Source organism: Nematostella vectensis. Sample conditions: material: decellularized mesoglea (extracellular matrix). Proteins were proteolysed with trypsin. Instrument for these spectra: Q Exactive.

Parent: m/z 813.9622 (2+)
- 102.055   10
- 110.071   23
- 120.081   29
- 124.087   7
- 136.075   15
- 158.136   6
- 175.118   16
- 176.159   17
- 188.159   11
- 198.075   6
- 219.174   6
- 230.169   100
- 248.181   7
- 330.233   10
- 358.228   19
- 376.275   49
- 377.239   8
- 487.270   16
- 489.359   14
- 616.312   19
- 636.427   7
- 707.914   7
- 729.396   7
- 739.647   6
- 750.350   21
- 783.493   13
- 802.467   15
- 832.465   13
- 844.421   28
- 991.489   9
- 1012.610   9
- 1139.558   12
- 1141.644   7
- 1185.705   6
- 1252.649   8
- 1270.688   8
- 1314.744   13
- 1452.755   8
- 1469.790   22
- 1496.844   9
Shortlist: {"(tmt)-QEELDFFLK(tmt)": 0.99}
Mass error: +1.7 ppm
Share of listed intensity explained: 53%
Cleavages seen: 8 of 8
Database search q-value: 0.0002
Precursor neutral mass: 1625.910 Da
Peak annotations: 230.17 = whole tag; 376.28 = y1; 120.08 = imm F; 844.42 = b5; 358.23 = b1; 616.31 = b3; 487.27 = b2; 489.36 = y2; 783.49 = y4; 102.06 = imm E; 330.23 = a1; 991.49 = b6; 729.40 = b4; 636.43 = y3